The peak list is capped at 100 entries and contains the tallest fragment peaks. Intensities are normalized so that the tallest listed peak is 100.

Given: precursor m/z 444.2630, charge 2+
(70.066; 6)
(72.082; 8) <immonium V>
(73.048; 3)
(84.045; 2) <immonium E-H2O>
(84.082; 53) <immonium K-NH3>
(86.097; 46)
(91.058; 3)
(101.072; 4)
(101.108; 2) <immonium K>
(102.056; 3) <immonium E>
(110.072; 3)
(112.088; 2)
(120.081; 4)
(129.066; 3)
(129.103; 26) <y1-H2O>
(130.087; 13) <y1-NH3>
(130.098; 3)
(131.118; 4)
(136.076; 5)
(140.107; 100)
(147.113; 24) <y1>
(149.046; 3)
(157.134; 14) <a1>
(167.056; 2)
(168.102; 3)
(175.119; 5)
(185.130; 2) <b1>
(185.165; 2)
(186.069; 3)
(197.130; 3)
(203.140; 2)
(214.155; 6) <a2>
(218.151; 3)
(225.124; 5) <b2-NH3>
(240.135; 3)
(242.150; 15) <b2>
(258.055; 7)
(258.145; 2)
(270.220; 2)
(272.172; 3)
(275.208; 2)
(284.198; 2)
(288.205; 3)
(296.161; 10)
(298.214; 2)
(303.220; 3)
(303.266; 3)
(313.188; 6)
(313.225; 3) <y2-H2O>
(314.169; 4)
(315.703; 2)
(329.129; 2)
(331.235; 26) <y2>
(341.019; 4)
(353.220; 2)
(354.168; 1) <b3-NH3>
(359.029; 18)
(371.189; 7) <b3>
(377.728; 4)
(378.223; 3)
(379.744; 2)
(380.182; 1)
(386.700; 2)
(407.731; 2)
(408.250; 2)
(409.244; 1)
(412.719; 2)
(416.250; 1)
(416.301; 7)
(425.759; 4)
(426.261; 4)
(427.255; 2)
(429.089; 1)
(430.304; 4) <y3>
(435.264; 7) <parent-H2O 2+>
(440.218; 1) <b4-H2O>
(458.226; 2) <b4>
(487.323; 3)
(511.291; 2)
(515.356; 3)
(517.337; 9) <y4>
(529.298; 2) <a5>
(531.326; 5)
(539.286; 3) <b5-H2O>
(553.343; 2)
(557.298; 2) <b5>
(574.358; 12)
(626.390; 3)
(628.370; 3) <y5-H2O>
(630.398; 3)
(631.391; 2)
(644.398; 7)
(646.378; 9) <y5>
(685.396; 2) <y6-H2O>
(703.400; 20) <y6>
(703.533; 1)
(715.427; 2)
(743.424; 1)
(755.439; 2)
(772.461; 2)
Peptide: (prop)-KGESVK(prop)K (confidence 50%) / K(prop)GESVK(prop)K (confidence 40%)
These differ only in where the modification sits.
Protein match: Poly(rC)-binding protein 2 (PCBP2, Q15366)
Protein positions: 32-38
Observed mass: 886.511 Da

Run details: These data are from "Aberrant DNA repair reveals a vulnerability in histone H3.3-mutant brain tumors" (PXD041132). Species of origin: Homo sapiens. Sample conditions: strain: U2OS; material: cells (histone gel bands from total extract). Digested with trypsin. Instrument used: Q Exactive HF. Fragmentation used: HCD.